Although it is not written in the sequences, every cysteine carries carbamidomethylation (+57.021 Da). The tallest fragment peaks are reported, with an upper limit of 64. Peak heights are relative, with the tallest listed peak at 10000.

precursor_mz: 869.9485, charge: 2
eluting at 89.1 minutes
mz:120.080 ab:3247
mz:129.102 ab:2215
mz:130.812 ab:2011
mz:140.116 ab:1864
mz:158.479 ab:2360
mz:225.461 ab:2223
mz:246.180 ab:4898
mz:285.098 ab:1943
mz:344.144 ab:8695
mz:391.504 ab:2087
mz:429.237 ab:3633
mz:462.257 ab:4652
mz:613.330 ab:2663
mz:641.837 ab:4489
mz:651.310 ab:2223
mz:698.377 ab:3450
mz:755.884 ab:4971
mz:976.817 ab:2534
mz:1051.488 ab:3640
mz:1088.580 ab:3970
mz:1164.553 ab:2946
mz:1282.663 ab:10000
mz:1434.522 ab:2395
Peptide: LDDIGHN(+0.98)GLDLISEVK (prob. 0.80); alternatively other (prob. 0.20)
Observed mass: 1737.882 Da
Fragment assignments:
129.102  y1-18
246.180  y2
344.144  b3
429.237  int(DLIS)
462.257  y4
613.330  y11^2
641.837  y12^2
651.310  b6
698.377  y13^2
755.884  y14^2
1088.580  y10
1164.553  b11
1282.663  y12

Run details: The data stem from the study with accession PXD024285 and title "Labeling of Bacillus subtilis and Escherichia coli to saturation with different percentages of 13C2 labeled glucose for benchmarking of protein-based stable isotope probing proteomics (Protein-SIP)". Organisms in this study: Escherichia coli and Bacillus subtilis subsp. subtilis 6051-HGW. Conditions of this sample: strain: ATCC 6051; material: cells; medium: Bacillus minimal medium with glucose; treatment: glucose-2-13C labeling; dose: 0% 13C2 glucose (natural abundance). The sample was digested using trypsin. Acquired on Q Exactive Plus with HCD.